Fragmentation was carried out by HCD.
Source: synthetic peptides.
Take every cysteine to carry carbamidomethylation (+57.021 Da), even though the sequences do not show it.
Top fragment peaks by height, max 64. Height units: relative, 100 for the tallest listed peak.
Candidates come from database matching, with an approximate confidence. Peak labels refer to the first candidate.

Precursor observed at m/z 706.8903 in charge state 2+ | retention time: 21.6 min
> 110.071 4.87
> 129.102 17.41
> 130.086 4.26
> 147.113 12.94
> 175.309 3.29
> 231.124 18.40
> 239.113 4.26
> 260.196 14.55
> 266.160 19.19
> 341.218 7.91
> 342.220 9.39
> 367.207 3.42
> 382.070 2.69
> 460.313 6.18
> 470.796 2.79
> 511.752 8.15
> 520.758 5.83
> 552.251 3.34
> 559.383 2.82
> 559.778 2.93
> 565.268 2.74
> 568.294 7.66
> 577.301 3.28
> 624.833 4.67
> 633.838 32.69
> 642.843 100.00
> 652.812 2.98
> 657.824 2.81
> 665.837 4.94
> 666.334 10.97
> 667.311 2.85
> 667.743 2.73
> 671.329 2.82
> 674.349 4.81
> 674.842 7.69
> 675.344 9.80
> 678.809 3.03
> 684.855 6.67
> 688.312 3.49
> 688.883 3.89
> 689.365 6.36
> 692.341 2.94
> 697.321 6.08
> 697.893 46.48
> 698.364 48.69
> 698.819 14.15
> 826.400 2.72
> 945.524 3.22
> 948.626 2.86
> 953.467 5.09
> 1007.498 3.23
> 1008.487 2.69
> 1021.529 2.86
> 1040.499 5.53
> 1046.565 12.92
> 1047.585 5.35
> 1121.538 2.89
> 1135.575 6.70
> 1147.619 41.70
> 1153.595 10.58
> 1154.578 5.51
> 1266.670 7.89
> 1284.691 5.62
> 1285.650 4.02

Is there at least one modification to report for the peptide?
The answer is no.

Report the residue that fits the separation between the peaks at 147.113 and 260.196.
Difference 113.083, in line with leucine or isoleucine (L/I) (residue mass 113.084).

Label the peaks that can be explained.
110.071 → imm H
129.102 → y1-H2O
130.086 → y1-NH3
147.113 → y1
239.113 → internal HT
260.196 → y2
266.160 → b2
367.207 → b3
460.313 → y4
511.752 → b9-H2O 2+
520.758 → b9 2+
559.383 → y5
568.294 → b10-H2O 2+
577.301 → b10 2+
624.833 → b11-H2O 2+
633.838 → b11 2+
642.843 → y11 2+
697.893 → precursor-H2O 2+
945.524 → y8
953.467 → b8
1040.499 → b9
1046.565 → y9
1135.575 → b10-H2O
1147.619 → y10
1153.595 → b10
1266.670 → b11
1284.691 → y11

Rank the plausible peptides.
KHTTQEEVSILK - secure

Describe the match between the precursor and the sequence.
The theoretical m/z is 706.8908, which gives an error of -0.7 ppm.

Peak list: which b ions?
b2, b3, b8, b9, b10 and b11.

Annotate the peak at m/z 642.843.
The peak at m/z 642.843 is the ion y11 2+, which here means the last 11 residues (HTTQEEVSILK), charge 2+.